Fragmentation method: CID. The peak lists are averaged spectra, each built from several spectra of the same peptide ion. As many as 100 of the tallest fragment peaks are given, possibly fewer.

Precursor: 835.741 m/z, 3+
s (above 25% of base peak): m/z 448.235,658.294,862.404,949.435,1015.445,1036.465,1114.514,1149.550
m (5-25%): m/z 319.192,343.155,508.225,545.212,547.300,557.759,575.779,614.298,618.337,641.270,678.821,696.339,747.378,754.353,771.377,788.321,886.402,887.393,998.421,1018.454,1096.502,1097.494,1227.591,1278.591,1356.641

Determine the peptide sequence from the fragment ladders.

Given a precursor m/z of 835.741 and a charge of 3+, the neutral mass equals 2504.201 Da.

y-ion ladder, read starting at the C-terminus, from H2O plus a proton (19.018):
y? 319.192: +300.174 = a stretch that the mass alone does not identify
y? 448.235: +129.043 = E
y? 547.300: +99.065 = V
y? 618.337: +71.037 = A
y? 747.378: +129.041 = E
y? 862.404: +115.026 = D
y? 949.435: +87.031 = S
y? 1036.465: +87.030 = S
y? 1149.550: +113.085 = L/I
y? 1278.591: +129.041 = E
From the final y ion to the full peptide (MH+): 1226.62 = a stretch that the mass alone does not identify

Stepping through the b ions from the N-terminus, beginning from a proton (1.007):
b? 343.155: +342.148 = a stretch that the mass alone does not identify
b? 545.212: +202.057 = a gap that could be D + S
b? 658.294: +113.082 = L/I
b? 771.377: +113.083 = L/I
b? 886.402: +115.025 = D
b? 1015.445: +129.043 = E
b? 1114.514: +99.069 = V
b? 1227.591: +113.077 = L/I
b? 1356.641: +129.050 = E

Together the steps give <342.148><202.057>LLDEVLELSSDEAVE<300.174>, with each open stretch written as its mass. Any L could be I.

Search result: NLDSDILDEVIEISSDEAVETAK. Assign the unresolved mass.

NLD weighs 342.154, for the gap of 342.148.
SD weighs 202.059, for the gap of 202.057.
TAK weighs 300.180, for the gap of 300.174.
Peptide mass: 2504.202 Da (calculated).

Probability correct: 99%
Annotation:
| m/z | ion |
|---|---|
| 319.19 | y3 |
| 448.24 | y4 |
| 547.30 | y5 |
| 618.34 | y6 |
| 747.38 | y7 |
| 862.40 | y8 |
| 949.44 | y9 |
| 1036.47 | y10 |
| 1149.55 | y11 |
| 1278.59 | y12 |
| 696.34 | y13++ |
| 343.16 | b3 |
| 545.21 | b5 |
| 658.29 | b6 |
| 771.38 | b7 |
| 886.40 | b8 |
| 1015.45 | b9 |
| 1114.51 | b10 |
| 1227.59 | b11 |
| 1356.64 | b12 |
| 1018.45 | y10-H2O |
| 641.27 | b6-NH3 |
| 754.35 | b7-NH3 |
| 998.42 | b9-NH3 |
| 1096.50 | b10-H2O |
| 1097.49 | b10-NH3 |
| 887.39 | b8 iso1 |